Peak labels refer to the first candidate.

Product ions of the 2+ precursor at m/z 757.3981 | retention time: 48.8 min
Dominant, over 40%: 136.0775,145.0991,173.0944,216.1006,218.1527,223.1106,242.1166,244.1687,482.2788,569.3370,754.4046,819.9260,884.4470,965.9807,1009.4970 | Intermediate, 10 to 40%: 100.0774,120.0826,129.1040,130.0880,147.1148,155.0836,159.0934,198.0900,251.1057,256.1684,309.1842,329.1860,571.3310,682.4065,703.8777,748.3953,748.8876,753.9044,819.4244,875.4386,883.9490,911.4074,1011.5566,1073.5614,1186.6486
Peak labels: 147.1148 = y(1) +K, 244.1687 = y(2) +P, 569.3370 = y(5) +PDI, 1011.5566 = y(9), 216.1006 = b(2) +QS, 129.1040 = y(1)-H2O, 130.0880 = y(1)-NH3, 198.0900 = b(2)-H2O, 748.3953 = parent-H2O++, 748.8876 = parent-NH3++, 159.0934 = W immonium
First choice: QSTWSQNLPDIPK
Estimated confidence: secure
Formula: C67H104N18O22 | Precursor mass error: +16.1 ppm | Matched intensity: 29% | Bonds covered: 5 of 12 | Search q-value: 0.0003
Looks chimeric with: NTIIFAFHPQAQK [z=2] - 329.1860 = b(3), 571.3310 = y(5), 1073.5614 = y(9), 1186.6486 = y(10)

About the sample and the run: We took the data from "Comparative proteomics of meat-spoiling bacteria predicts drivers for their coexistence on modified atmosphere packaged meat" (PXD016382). Experimental condition: material: bacterial cells; medium: meat simulation medium; time: exponential growth phase. The digestion used trypsin. Acquired on Q Exactive HF-X with HCD.